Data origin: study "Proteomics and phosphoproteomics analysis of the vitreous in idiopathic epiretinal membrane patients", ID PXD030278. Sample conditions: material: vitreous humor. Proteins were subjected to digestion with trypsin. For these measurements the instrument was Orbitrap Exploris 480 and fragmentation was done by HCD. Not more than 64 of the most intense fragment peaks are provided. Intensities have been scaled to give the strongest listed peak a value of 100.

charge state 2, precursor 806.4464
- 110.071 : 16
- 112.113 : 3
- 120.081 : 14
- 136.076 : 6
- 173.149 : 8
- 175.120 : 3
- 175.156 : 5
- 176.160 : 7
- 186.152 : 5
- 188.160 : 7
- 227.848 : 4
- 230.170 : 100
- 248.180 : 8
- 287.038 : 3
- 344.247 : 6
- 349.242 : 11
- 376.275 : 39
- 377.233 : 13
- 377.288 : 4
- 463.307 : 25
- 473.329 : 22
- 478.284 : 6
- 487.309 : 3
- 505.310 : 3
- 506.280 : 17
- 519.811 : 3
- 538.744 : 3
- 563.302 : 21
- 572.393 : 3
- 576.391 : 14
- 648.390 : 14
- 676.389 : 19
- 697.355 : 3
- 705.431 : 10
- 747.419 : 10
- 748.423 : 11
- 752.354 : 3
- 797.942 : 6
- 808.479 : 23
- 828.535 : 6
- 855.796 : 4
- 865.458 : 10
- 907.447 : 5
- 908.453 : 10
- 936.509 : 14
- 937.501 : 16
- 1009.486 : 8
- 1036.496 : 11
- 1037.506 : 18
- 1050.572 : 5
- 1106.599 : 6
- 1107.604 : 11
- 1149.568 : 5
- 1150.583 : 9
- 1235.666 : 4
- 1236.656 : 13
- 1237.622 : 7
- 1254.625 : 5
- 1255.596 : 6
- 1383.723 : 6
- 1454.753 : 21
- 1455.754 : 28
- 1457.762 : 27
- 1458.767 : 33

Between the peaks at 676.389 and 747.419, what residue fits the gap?
Observed 71.030, residue mass 71.037, matched to alanine (A).

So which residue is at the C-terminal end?
K, lysine.

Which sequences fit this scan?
{"(+229.16)-FEGIAC(+57.02)EISK(+229.16)": 0.99}

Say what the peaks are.
376.275 [y1], 463.307 [y2], 576.391 [y3], 705.431 [y4], 865.458 [y5], 936.509 [y6], 1106.599 [y8], 1235.666 [y9], 377.233 [b1], 506.280 [b2], 563.302 [b3], 676.389 [b4], 747.419 [b5], 907.447 [b6], 1036.496 [b7], 1149.568 [b8], 349.242 [a1], 478.284 [a2], 648.390 [a4], 797.942 [p-NH3^2], 120.081 [imm. F], 230.170 [intact tag]

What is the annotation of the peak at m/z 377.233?
m/z 377.233 = b1; the first residue (F), charge 1+.

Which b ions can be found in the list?
b1, b2, b3, b4, b5, b6, b7 and b8.

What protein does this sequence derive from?
Complement component C9 (C9, P02748), residues 534 to 543.

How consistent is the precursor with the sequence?
We calculate m/z 806.4445, so the error is +2.4 ppm.